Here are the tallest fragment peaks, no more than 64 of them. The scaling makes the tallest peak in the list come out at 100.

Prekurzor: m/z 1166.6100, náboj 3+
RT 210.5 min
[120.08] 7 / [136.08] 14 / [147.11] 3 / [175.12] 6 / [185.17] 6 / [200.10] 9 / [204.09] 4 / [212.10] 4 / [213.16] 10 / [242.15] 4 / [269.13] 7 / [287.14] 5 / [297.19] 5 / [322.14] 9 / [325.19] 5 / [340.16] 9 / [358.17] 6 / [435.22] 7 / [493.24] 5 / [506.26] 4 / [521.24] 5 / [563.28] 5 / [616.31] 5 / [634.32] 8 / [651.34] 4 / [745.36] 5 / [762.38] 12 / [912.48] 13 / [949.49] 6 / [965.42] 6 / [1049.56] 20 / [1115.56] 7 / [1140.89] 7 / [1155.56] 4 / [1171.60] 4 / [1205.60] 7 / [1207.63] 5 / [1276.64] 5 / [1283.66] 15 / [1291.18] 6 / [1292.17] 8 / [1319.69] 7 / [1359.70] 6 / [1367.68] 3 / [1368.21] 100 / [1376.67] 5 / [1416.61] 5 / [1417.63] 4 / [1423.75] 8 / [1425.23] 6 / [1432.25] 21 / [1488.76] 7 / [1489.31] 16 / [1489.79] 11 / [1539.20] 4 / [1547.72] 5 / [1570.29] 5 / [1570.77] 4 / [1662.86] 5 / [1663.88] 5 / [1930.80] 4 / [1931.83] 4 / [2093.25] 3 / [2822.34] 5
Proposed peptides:
1. AQSAYLQPGPAALEGSGLASASSLSSLREPSLQPR picked at isotope +1	fairly confident, 90%
Modifications: none
Elemental formula: C150H246N44O52
Bond coverage: 10 of 34
From protein: Protein Shroom3 (SHROOM3, Q8TF72)
Residues: 1116-1150
Taxon: Homo sapiens
Interpreted peaks:
136.08	immonium Y
175.12	y1
200.10	b2
242.15	LQ internal
269.13	b3-H2O
287.14	b3
322.14	SAY internal
340.16	b4-H2O
358.17	b4
435.22	SAYL internal
493.24	a5
521.24	b5
616.31	b6-H2O
634.32	b6
745.36	b7-NH3
762.38	b7
1155.56	b12
1171.60	y23++
1291.18	y26++
1319.69	y27++
1359.70	y28-NH3++
1368.21	y28++
1423.75	y29-NH3++
1432.25	y29++

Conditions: The specimen is from Homo sapiens. Precursors were fragmented using HCD.